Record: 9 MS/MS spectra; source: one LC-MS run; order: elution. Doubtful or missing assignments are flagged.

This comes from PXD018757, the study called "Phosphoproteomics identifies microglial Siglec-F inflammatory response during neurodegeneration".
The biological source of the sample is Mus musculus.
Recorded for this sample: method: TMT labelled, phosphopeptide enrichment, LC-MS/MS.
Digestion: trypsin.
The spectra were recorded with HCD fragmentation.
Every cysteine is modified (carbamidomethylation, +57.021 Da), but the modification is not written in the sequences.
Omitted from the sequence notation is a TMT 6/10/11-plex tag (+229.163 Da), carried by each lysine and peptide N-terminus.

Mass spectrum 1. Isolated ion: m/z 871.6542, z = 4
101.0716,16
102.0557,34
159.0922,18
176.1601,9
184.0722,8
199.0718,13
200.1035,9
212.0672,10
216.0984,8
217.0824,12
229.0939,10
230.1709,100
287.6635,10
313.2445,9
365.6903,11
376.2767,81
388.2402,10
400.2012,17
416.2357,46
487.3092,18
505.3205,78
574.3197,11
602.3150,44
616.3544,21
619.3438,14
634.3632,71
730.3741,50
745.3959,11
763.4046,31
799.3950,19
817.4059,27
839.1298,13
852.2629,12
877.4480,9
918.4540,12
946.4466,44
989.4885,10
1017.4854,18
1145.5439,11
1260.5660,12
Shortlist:
1) GEWQSEAQDTM[+15.9949]KTGSS[+79.9663]TNNNEEEK: doubtful, 25%
2) GEWQSEAQDTM[+15.9949]KTGS[+79.9663]STNNNEEEK: doubtful, 25%
3) GEWQSEAQDTM[+15.9949]KT[+79.9663]GSSTNNNEEEK: doubtful, 15%
4) GEWQSEAQDTM[+15.9949]KTGSST[+79.9663]NNNEEEK: doubtful, 15%
Positional isomers that this scan does not fully resolve.
Neutral mass: 3482.588 Da
Explained peaks, assuming the first:
101.0716,16 = imm(Q)
102.0557,34 = imm(E)
159.0922,18 = imm(W)
176.1601,9 = unknown
184.0722,8 = unknown
199.0718,13 = internal SE-H2O
200.1035,9 = internal AQ
212.0672,10 = unknown
216.0984,8 = internal QS
217.0824,12 = internal SE
229.0939,10 = internal NN
230.1709,100 = cleaved tag
287.6635,10 = unknown
313.2445,9 = unknown
365.6903,11 = unknown
376.2767,81 = y1
388.2402,10 = a2
400.2012,17 = unknown
416.2357,46 = b2
487.3092,18 = y2-H2O
505.3205,78 = y2
574.3197,11 = a3
602.3150,44 = b3
616.3544,21 = y3-H2O
619.3438,14 = unknown
634.3632,71 = y3
730.3741,50 = b4
745.3959,11 = y4-H2O
763.4046,31 = y4
799.3950,19 = b5-H2O
817.4059,27 = b5
839.1298,13 = unknown
852.2629,12 = unknown
877.4480,9 = y5
918.4540,12 = a6
946.4466,44 = b6
989.4885,10 = a7
1017.4854,18 = b7
1145.5439,11 = b8
1260.5660,12 = b9

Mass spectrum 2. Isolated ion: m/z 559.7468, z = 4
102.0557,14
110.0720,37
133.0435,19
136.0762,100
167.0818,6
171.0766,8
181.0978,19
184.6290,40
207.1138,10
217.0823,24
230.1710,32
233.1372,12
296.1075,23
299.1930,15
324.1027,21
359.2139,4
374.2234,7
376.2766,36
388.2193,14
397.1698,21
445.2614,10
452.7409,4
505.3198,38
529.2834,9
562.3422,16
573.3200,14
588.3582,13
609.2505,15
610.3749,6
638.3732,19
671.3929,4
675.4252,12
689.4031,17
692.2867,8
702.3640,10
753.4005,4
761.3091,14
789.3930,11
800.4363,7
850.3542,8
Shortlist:
1) S[+79.9663]PDTSAYCYETM[+15.9949]EK: fairly confident, 90%
Mods: phosphorylation on S1 and oxidation on M12 | Chemical formula: C86[13C]8H145N18[15N]2O36PS2 | Error: +2.8 ppm | Neutral mass: 2234.958 Da
Explained peaks:
102.0557,14 = imm(E)
110.0720,37 = unknown
133.0435,19 = imm(C(cam))
136.0762,100 = imm(Y)
167.0818,6 = unknown
171.0766,8 = unknown
181.0978,19 = unknown
184.6290,40 = unknown
207.1138,10 = unknown
217.0823,24 = unknown
230.1710,32 = cleaved tag
233.1372,12 = unknown
296.1075,23 = unknown
299.1930,15 = unknown
324.1027,21 = unknown
359.2139,4 = unknown
374.2234,7 = unknown
376.2766,36 = y1
388.2193,14 = unknown
397.1698,21 = b1
445.2614,10 = unknown
452.7409,4 = unknown
505.3198,38 = y2
529.2834,9 = unknown
562.3422,16 = unknown
573.3200,14 = unknown
588.3582,13 = y3-CH4SO
609.2505,15 = b3
610.3749,6 = unknown
638.3732,19 = unknown
671.3929,4 = unknown
675.4252,12 = unknown
689.4031,17 = y4-CH4SO
692.2867,8 = b4-H2O
702.3640,10 = unknown
753.4005,4 = y4
761.3091,14 = unknown
789.3930,11 = unknown
800.4363,7 = unknown
850.3542,8 = b6-H2O

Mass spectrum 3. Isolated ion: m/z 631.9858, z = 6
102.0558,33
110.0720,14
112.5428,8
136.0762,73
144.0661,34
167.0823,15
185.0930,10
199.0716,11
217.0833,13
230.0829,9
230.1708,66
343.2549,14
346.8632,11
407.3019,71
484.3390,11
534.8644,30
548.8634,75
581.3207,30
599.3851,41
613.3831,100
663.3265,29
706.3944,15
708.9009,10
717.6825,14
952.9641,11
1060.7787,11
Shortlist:
1) LLKPGEEPSEY[+79.9663]TDEEDTKDHSKQD: leaning, 65%
2) LLKPGEEPS[+79.9663]EYTDEEDTKDHSKQD: doubtful, 10%
3) LLKPGEEPSEYT[+79.9663]DEEDTKDHSKQD: doubtful, 10%
Positional isomers that this scan does not fully resolve.
Neutral mass: 3785.871 Da
Explained peaks, assuming the first:
102.0558,33 = imm(E)
110.0720,14 = imm(H)
112.5428,8 = unknown
136.0762,73 = imm(Y)
144.0661,34 = unknown
167.0823,15 = internal PS-H2O
185.0930,10 = internal PS
199.0716,11 = internal SE-H2O
217.0833,13 = internal SE
230.0829,9 = unknown
230.1708,66 = cleaved tag
343.2549,14 = b1
346.8632,11 = unknown
407.3019,71 = b3^2
484.3390,11 = b5^2
534.8644,30 = unknown
548.8634,75 = b6^2
581.3207,30 = unknown
599.3851,41 = unknown
613.3831,100 = b7^2
663.3265,29 = unknown
706.3944,15 = y4
708.9009,10 = y8^2
717.6825,14 = unknown
952.9641,11 = y12^2
1060.7787,11 = unknown

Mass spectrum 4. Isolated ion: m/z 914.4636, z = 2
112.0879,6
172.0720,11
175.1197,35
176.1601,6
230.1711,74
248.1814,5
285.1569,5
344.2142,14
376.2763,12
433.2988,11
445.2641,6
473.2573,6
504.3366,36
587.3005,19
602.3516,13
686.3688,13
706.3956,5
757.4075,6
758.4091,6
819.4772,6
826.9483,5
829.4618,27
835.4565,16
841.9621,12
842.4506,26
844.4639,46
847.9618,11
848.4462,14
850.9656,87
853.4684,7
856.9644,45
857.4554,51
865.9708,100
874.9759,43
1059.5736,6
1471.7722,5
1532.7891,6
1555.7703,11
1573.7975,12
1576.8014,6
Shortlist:
1) NENVAT[+79.9663]LSVSSLER: tentative, 40%
2) NENVATLS[+79.9663]VSSLER: doubtful, 20%
3) NENVATLSVSS[+79.9663]LER: doubtful, 15%
4) NENVATLSVS[+79.9663]SLER: doubtful, 15%
Positional isomers that this scan does not fully resolve.
Neutral mass: 1826.913 Da
Explained peaks, assuming the first:
112.0879,6 = imm(R-NH3)
172.0720,11 = unknown
175.1197,35 = y1
176.1601,6 = unknown
230.1711,74 = cleaved tag
248.1814,5 = unknown
285.1569,5 = unknown
344.2142,14 = b1
376.2763,12 = unknown
433.2988,11 = unknown
445.2641,6 = a2
473.2573,6 = b2
504.3366,36 = unknown
587.3005,19 = b3
602.3516,13 = unknown
686.3688,13 = b4
706.3956,5 = unknown
757.4075,6 = b5
758.4091,6 = unknown
819.4772,6 = unknown
826.9483,5 = unknown
829.4618,27 = unknown
835.4565,16 = unknown
841.9621,12 = unknown
842.4506,26 = unknown
844.4639,46 = unknown
847.9618,11 = unknown
848.4462,14 = unknown
850.9656,87 = unknown
853.4684,7 = unknown
856.9644,45 = unknown
857.4554,51 = unknown
865.9708,100 = unknown
874.9759,43 = unknown
1059.5736,6 = unknown
1471.7722,5 = unknown
1532.7891,6 = unknown
1555.7703,11 = unknown
1573.7975,12 = unknown
1576.8014,6 = unknown

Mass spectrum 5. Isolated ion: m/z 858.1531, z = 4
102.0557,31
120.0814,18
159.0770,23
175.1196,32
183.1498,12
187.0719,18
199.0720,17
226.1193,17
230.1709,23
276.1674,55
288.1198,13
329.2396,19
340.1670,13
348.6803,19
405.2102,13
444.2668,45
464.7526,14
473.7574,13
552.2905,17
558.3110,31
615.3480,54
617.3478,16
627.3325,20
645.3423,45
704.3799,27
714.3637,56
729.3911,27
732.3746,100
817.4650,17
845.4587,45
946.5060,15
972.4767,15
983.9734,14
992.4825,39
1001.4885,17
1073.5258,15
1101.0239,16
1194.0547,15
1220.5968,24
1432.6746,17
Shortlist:
1) VDNSSLTGESEPQTRS[+79.9663]PDFTNENPLETR: leaning, 80%
2) VDNSSLTGESEPQT[+79.9663]RSPDFTNENPLETR: doubtful, 10%
3) VDNSSLTGES[+79.9663]EPQTRSPDFTNENPLETR: doubtful, 10%
Positional isomers that this scan does not fully resolve.
Neutral mass: 3428.583 Da
Explained peaks, assuming the first:
102.0557,31 = imm(E)
120.0814,18 = imm(F)
159.0770,23 = internal TG
175.1196,32 = y1
183.1498,12 = unknown
187.0719,18 = internal GE
199.0720,17 = unknown
226.1193,17 = internal PQ
230.1709,23 = cleaved tag
276.1674,55 = y2
288.1198,13 = internal TGE
329.2396,19 = b1
340.1670,13 = unknown
348.6803,19 = unknown
405.2102,13 = y3
444.2668,45 = b2
464.7526,14 = unknown
473.7574,13 = unknown
552.2905,17 = unknown
558.3110,31 = b3
615.3480,54 = y5
617.3478,16 = a4
627.3325,20 = b4-H2O
645.3423,45 = b4
704.3799,27 = a5
714.3637,56 = b5-H2O
729.3911,27 = y6
732.3746,100 = b5
817.4650,17 = a6
845.4587,45 = b6
946.5060,15 = b7
972.4767,15 = y8
983.9734,14 = unknown
992.4825,39 = y17-H3PO4^2
1001.4885,17 = unknown
1073.5258,15 = y9
1101.0239,16 = unknown
1194.0547,15 = unknown
1220.5968,24 = y10
1432.6746,17 = y12

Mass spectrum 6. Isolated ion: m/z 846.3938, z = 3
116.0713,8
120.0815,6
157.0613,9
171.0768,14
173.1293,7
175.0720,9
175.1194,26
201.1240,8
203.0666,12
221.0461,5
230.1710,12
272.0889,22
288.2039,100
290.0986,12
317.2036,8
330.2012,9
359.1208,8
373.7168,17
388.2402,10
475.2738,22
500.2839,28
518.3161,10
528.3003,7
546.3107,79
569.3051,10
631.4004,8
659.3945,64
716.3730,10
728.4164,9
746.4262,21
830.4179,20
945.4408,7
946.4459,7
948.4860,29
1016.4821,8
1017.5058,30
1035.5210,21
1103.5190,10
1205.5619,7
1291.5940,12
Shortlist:
1) SASAISSDSISTSADNFS[+79.9663]PDLR: confident, 99%
Mods: phosphorylation on S18 | Chemical formula: C99[13C]4H167N27[15N]O44P | Error: +2.5 ppm | Neutral mass: 2536.160 Da
Explained peaks:
116.0713,8 = unknown
120.0815,6 = imm(F)
157.0613,9 = internal SS-H2O
171.0768,14 = unknown
173.1293,7 = internal IS-CO
175.0720,9 = internal SS
175.1194,26 = y1
201.1240,8 = internal IS
203.0666,12 = internal SD
221.0461,5 = unknown
230.1710,12 = cleaved tag
272.0889,22 = internal SSD-H2O
288.2039,100 = y2
290.0986,12 = internal SSD
317.2036,8 = b1
330.2012,9 = unknown
359.1208,8 = unknown
373.7168,17 = unknown
388.2402,10 = b2
475.2738,22 = b3
500.2839,28 = y4
518.3161,10 = a4
528.3003,7 = b4-H2O
546.3107,79 = b4
569.3051,10 = y5-H3PO4
631.4004,8 = a5
659.3945,64 = b5
716.3730,10 = y6-H3PO4
728.4164,9 = b6-H2O
746.4262,21 = b6
830.4179,20 = y7-H3PO4
945.4408,7 = y8-H3PO4
946.4459,7 = y8-H3PO4 isotope
948.4860,29 = b8
1016.4821,8 = y9-H3PO4
1017.5058,30 = b9-H2O
1035.5210,21 = b9
1103.5190,10 = y10-H3PO4
1205.5619,7 = unknown
1291.5940,12 = y12-H3PO4

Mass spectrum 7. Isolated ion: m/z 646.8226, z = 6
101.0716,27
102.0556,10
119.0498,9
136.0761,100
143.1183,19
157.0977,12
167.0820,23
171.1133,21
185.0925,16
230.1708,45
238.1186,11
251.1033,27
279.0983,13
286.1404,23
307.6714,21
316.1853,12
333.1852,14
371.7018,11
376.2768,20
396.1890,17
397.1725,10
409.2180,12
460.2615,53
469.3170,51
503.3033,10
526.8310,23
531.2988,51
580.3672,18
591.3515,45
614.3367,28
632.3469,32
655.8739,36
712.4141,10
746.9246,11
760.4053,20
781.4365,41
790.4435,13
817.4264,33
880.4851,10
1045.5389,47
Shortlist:
1) TEATQGLDYVPSAGTIS[+79.9663]PTSS[+79.9663]LEEDKGFK: tentative, 45%
2) TEATQGLDYVPS[+79.9663]AGTISPTSS[+79.9663]LEEDKGFK: doubtful, 10%
3) TEATQGLDY[+79.9663]VPSAGTISPTSS[+79.9663]LEEDKGFK: doubtful, 10%
4) TEATQGLDYVPSAGT[+79.9663]ISPTSS[+79.9663]LEEDKGFK: doubtful, 5%
Positional isomers that this scan does not fully resolve.
Neutral mass: 3874.892 Da
Explained peaks, assuming the first:
101.0716,27 = imm(Q)
102.0556,10 = imm(E)
119.0498,9 = unknown
136.0761,100 = imm(Y)
143.1183,19 = internal GL-CO
157.0977,12 = internal PS-CO
167.0820,23 = internal PS-H2O
171.1133,21 = internal GL
185.0925,16 = internal PS
230.1708,45 = cleaved tag
238.1186,11 = unknown
251.1033,27 = internal DY-CO
279.0983,13 = internal DY
286.1404,23 = internal GLD
307.6714,21 = unknown
316.1853,12 = unknown
333.1852,14 = unknown
371.7018,11 = unknown
376.2768,20 = y1
396.1890,17 = unknown
397.1725,10 = unknown
409.2180,12 = unknown
460.2615,53 = b2
469.3170,51 = y4^2
503.3033,10 = a3
526.8310,23 = y5^2
531.2988,51 = b3
580.3672,18 = y3
591.3515,45 = y6^2
614.3367,28 = b4-H2O
632.3469,32 = b4
655.8739,36 = y7^2
712.4141,10 = y8^2
746.9246,11 = y9-H3PO4^2
760.4053,20 = b5
781.4365,41 = unknown
790.4435,13 = y10-H3PO4^2
817.4264,33 = b6
880.4851,10 = unknown
1045.5389,47 = b8

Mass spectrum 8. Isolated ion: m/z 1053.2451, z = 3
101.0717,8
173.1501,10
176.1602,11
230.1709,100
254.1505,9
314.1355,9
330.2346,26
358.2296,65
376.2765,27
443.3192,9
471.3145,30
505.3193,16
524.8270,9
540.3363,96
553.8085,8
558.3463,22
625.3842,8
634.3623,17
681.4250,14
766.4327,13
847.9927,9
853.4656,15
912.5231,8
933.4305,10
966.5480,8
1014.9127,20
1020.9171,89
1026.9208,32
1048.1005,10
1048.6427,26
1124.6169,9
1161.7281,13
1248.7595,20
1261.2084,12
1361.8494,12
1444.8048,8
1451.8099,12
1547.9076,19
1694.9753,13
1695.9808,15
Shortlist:
1) QLS[+79.9663]PESLGTLQFGELSLGKEEK: fairly confident, 95%
Mods: phosphorylation on S3 | Chemical formula: C129[13C]12H233N29[15N]3O46P | Error: +6.5 ppm | Neutral mass: 3156.713 Da
Explained peaks:
101.0717,8 = imm(Q)
173.1501,10 = unknown
176.1602,11 = unknown
230.1709,100 = cleaved tag
254.1505,9 = unknown
314.1355,9 = internal PES
330.2346,26 = a1
358.2296,65 = b1
376.2765,27 = y1
443.3192,9 = a2
471.3145,30 = b2
505.3193,16 = y2
524.8270,9 = y5^2
540.3363,96 = b3-H3PO4
553.8085,8 = unknown
558.3463,22 = unknown
625.3842,8 = unknown
634.3623,17 = y3
681.4250,14 = y8^2
766.4327,13 = b5-H3PO4
847.9927,9 = y11^2
853.4656,15 = b6-H3PO4
912.5231,8 = unknown
933.4305,10 = b6-H2O
966.5480,8 = b7-H3PO4
1014.9127,20 = unknown
1020.9171,89 = unknown
1026.9208,32 = unknown
1048.1005,10 = unknown
1048.6427,26 = y5
1124.6169,9 = b9-H3PO4
1161.7281,13 = y6
1248.7595,20 = y7
1261.2084,12 = unknown
1361.8494,12 = y8
1444.8048,8 = unknown
1451.8099,12 = unknown
1547.9076,19 = y10
1694.9753,13 = y11
1695.9808,15 = y11 isotope

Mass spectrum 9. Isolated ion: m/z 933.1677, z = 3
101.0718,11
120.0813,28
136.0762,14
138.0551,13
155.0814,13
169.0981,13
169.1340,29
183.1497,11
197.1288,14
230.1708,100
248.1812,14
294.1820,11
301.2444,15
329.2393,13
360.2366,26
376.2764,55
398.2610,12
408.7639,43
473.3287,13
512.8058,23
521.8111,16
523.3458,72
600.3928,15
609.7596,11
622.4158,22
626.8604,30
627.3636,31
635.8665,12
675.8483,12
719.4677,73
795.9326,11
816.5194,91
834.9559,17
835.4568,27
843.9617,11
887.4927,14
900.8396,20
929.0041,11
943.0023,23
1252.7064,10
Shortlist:
1) VS[+79.9663]LERLDLDLTSDSQPPVFK: confident, 98%
Mods: phosphorylation on S2 | Chemical formula: C116[13C]8H204N27[15N]2O41P | Error: +3.4 ppm | Neutral mass: 2796.481 Da
Explained peaks:
101.0718,11 = imm(Q)
120.0813,28 = imm(F)
136.0762,14 = unknown
138.0551,13 = unknown
155.0814,13 = unknown
169.0981,13 = unknown
169.1340,29 = internal PV-CO
183.1497,11 = unknown
197.1288,14 = internal PV
230.1708,100 = cleaved tag
248.1812,14 = unknown
294.1820,11 = internal PPV
301.2444,15 = a1
329.2393,13 = b1
360.2366,26 = y4^2
376.2764,55 = y1
398.2610,12 = b2-H3PO4
408.7639,43 = y5^2
473.3287,13 = unknown
512.8058,23 = b7-H3PO4^2
521.8111,16 = unknown
523.3458,72 = y2
600.3928,15 = unknown
609.7596,11 = unknown
622.4158,22 = y3
626.8604,30 = b9-H3PO4^2
627.3636,31 = b9-H3PO4^2 isotope
635.8665,12 = unknown
675.8483,12 = b9^2
719.4677,73 = y4
795.9326,11 = unknown
816.5194,91 = y5
834.9559,17 = b13-H3PO4^2
835.4568,27 = b13-H3PO4^2 isotope
843.9617,11 = unknown
887.4927,14 = unknown
900.8396,20 = unknown
929.0041,11 = unknown
943.0023,23 = unknown
1252.7064,10 = b9-H3PO4